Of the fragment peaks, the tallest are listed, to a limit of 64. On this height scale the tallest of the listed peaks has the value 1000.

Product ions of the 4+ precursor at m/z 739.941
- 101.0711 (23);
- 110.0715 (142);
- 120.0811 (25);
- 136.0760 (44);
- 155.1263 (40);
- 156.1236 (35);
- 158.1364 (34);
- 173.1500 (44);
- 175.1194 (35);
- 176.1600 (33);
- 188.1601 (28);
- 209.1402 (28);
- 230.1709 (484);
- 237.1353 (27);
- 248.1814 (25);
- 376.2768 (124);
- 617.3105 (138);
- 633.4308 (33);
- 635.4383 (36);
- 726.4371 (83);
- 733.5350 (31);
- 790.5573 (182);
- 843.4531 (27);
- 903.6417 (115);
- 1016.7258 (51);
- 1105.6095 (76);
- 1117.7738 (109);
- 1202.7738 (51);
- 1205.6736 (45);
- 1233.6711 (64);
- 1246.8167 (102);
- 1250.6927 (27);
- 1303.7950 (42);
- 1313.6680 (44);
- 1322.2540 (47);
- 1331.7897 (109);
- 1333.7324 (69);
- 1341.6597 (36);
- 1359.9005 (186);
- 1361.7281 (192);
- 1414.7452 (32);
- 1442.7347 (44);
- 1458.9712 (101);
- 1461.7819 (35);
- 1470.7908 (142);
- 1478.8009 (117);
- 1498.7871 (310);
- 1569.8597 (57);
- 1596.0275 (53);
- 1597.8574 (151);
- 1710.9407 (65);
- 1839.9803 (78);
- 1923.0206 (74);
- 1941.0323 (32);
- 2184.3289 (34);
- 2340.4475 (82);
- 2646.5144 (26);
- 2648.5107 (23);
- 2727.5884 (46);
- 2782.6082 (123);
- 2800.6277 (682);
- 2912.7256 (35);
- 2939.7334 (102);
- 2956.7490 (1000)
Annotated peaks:
376.2768 → y1
733.5350 → y2
790.5573 → y3
903.6417 → y4
1016.7258 → y5
1117.7738 → y6
1246.8167 → y7
1359.9005 → y8
1458.9712 → y9
1596.0275 → y10
2340.4475 → y14
617.3105 → b4
1105.6095 → b6
1233.6711 → b7
1361.7281 → b8
1498.7871 → b9
1597.8574 → b10
1710.9407 → b11
1839.9803 → b12
1941.0323 → b13
1923.0206 → b13-H2O
1205.6736 → a7
1333.7324 → a8
1470.7908 → a9
1569.8597 → a10
2956.7490 → prec
101.0711 → Imm-Q
110.0715 → Imm-H
230.1709 → intact tag
Peptide call: (+229.16)-GTNDMK(+229.16)QQHVIETLIGK(+229.16)K(+229.16)
How sure: secure
Chemical formula: C119[13C]16H230N30[15N]4O36S
Share of listed intensity explained: 66%
Protein match: T-complex protein 1 subunit epsilon (CCT5, P48643)
Position in protein: 497-514
Observed mass: 2955.735 Da

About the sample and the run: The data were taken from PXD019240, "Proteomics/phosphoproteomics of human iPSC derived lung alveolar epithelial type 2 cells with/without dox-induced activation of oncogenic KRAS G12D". The sample derives from Homo sapiens. enzyme=trypsin. Which instrument? Q Exactive HF-X. Fragment peaks have been charge-reduced to 1+ wherever their charge could be determined.